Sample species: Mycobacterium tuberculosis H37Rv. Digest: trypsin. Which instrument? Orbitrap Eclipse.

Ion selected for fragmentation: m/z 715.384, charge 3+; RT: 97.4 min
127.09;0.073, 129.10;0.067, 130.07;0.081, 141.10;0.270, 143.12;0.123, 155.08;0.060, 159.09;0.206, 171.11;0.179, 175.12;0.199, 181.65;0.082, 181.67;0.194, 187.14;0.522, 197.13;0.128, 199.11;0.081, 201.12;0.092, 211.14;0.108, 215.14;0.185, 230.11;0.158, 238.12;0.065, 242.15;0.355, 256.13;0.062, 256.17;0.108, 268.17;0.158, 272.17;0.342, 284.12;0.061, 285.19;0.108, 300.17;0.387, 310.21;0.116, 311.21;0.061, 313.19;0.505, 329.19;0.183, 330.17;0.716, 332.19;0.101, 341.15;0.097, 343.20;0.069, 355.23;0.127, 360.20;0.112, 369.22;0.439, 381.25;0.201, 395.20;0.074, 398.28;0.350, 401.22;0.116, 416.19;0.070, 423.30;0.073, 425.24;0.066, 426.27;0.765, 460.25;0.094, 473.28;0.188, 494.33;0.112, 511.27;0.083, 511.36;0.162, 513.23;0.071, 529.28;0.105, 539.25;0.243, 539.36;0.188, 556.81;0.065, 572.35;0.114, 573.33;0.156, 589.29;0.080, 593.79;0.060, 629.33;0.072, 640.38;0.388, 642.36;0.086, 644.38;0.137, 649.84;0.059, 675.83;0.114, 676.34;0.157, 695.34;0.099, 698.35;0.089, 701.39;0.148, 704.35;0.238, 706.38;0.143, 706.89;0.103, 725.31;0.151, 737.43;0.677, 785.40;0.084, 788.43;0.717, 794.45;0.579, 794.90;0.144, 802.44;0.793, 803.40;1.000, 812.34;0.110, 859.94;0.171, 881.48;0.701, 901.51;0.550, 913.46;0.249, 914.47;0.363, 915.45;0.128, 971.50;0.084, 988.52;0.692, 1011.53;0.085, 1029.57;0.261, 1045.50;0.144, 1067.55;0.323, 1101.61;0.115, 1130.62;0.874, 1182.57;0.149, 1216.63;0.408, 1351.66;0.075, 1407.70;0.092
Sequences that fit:
1. GLAALIPTGPADGESGPPTLGPR 99%
Modified residues: none
Calculated monoisotopic mass: 2143.1273 Da
Bond coverage: 16 of 22
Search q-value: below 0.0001
From protein: Probable chromosome-partitioning protein ParB (parB, P9WIJ9)
Measured neutral mass: 2143.130 Da
Peak labels: 175.12 y1+ | 272.17 y2+ | 329.19 y3+ | 640.38 y6+ | 737.43 y7+ | 369.22 y7++ | 794.45 y8+ | 881.48 y9+ | 1067.55 y11+ | 1182.57 y12+ | 675.83 y14++ | 704.35 y15++ | 803.40 y17++ | 859.94 y18++ | 171.11 b2+ | 242.15 b3+ | 313.19 b4+ | 426.27 b5+ | 539.36 b6+ | 1407.70 b16+ | 695.34 y15-H2O++ | 794.90 y17-NH3++ | 143.12 a2+ | 285.19 a4+ | 398.28 a5+ | 511.36 a6+ | 256.17 int LAA | 268.17 int LGP | 284.12 int PAD | 341.15 int GPAD | 539.25 int PTGPAD | 676.34 y14++ iso1
Looks chimeric with: TLDLWSAALQANK, charge 2, m/z 715.89; its peaks: 215.14 b2+ | 330.17 b3+ | 332.19 y3+ | 573.33 y5+ | 629.33 b5+ | 644.38 y6+ | 802.44 y8+ | 988.52 y9+ | 1101.61 y10+ | 1216.63 y11+